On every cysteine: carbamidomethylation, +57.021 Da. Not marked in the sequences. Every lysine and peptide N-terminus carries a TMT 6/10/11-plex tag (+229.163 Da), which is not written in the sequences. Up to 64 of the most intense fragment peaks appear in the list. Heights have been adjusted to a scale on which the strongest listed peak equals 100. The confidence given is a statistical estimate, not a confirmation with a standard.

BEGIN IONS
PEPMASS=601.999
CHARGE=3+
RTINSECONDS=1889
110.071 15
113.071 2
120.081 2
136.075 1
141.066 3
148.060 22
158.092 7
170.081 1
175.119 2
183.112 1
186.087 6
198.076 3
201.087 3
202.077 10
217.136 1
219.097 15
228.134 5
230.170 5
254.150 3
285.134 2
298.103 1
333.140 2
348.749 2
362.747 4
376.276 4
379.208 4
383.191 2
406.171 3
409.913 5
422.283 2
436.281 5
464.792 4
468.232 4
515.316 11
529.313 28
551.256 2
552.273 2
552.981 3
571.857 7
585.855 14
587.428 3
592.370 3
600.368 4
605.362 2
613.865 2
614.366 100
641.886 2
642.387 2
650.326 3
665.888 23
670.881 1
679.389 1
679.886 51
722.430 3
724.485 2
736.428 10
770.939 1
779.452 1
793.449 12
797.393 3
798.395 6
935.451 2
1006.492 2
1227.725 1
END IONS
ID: KHFGELGMLNAE (confidence 99%)
Modified residues: only the fixed ones
Calculated mass: 1802.9755 Da
Matched intensity: 70%
Bond coverage: 11 of 11
Protein: Peptide methionine sulfoxide reductase MsrA (msrA, A0A411DSG7)
Residues: 173-184
Neutral mass: 1802.975 Da
Annotation:
| m/z | ion |
|---|---|
| 110.071 | imm(H) |
| 120.081 | imm(F) |
| 148.060 | y1 |
| 158.092 | int NA-28 |
| 186.087 | int NA |
| 201.087 | y2-18 |
| 219.097 | y2 |
| 228.134 | int LN |
| 230.170 | whole tag |
| 285.134 | int HF |
| 333.140 | y3 |
| 362.747 | b2^2 |
| 436.281 | b3^2 |
| 464.792 | b4^2 |
| 529.313 | b5^2 |
| 585.855 | b6^2 |
| 587.428 | b1 |
| 605.362 | b7-18^2 |
| 614.366 | b7^2 |
| 670.881 | b8-18^2 |
| 679.886 | b8^2 |
| 724.485 | b2 |
| 736.428 | b9^2 |
| 793.449 | b10^2 |
| 1227.725 | b7 |

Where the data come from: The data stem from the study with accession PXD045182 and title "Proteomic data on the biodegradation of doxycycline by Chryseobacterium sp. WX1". The sample is from Chryseobacterium sp. P567. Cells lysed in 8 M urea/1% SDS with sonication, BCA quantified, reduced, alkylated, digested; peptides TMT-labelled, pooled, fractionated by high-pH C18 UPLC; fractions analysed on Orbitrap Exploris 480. The sample: strain: WX1; material: cells; time: 24 h; medium: doxycycline degradation medium. The digestion used trypsin. Instrument: Orbitrap Exploris 480 (fragmentation by HCD).